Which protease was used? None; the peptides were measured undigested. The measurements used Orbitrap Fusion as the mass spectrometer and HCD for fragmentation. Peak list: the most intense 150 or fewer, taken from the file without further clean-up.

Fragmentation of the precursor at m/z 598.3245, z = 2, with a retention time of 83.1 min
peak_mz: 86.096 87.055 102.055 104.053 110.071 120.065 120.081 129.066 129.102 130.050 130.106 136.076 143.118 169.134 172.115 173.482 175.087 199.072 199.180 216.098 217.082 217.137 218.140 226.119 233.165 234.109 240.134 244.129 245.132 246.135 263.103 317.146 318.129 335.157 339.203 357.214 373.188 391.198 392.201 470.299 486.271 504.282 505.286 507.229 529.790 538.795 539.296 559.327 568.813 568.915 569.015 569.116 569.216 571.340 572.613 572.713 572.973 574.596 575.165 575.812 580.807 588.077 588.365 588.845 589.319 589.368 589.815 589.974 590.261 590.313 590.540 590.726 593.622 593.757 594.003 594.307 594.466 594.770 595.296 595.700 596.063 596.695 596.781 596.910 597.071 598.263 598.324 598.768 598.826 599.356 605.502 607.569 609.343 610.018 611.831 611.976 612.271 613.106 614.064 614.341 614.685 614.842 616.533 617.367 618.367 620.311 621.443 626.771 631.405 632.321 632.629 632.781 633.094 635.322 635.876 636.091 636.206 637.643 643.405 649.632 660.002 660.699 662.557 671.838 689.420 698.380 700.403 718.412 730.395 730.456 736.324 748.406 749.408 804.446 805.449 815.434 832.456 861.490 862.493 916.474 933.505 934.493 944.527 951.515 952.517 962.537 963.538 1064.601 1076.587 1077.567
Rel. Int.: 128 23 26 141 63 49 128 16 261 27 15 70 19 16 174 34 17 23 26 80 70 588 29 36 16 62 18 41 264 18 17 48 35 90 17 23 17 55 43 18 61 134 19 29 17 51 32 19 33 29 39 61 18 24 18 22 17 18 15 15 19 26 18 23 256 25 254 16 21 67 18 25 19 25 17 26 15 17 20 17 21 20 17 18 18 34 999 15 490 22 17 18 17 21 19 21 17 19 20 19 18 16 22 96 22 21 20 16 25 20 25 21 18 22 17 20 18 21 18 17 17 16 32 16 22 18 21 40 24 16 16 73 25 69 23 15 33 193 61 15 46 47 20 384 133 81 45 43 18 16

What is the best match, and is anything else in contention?
1. MLFDKLITNT - high

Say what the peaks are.
imm(L/I) 86.096
imm(N) 87.055
y1-H2O 102.055
imm(M) 104.053
y1 120.065
imm(F) 120.081
y2-H2O 216.098
y2-NH3 217.082
a2 217.137
a2 isotope 218.140
y2 234.109
int. DK 244.129
b2 245.132
b2 isotope 246.135
int. FD 263.103
y3-H2O 317.146
y3-NH3 318.129
y3 335.157
int. DKL 357.214
int. FDK 391.198
int. DKLI 470.299
int. LFDK 504.282
int. LFDK isotope 505.286
b4 507.229
b9-H2O^2 529.790
b9^2 538.795
b9^2 isotope 539.296
precursor-H2O^2 589.319
precursor-H2O^2 isotope 589.815
precursor-H2O^2 2nd isotope 590.313
precursor^2 598.324
precursor^2 isotope 598.826
b5 635.322
y6 689.420
b6-H2O 730.395
b6 748.406
b6 isotope 749.408
y7 804.446
y7 isotope 805.449
b7 861.490
b7 isotope 862.493
y8-H2O 933.505
y8-NH3 934.493
b8-H2O 944.527
y8 951.515
y8 isotope 952.517
b8 962.537
b8 isotope 963.538
y9 1064.601
b9 1076.587

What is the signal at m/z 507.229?
Ion: b4. m/z: 507.229. Corresponds to the first 4 residues (MLFD), charge 1+.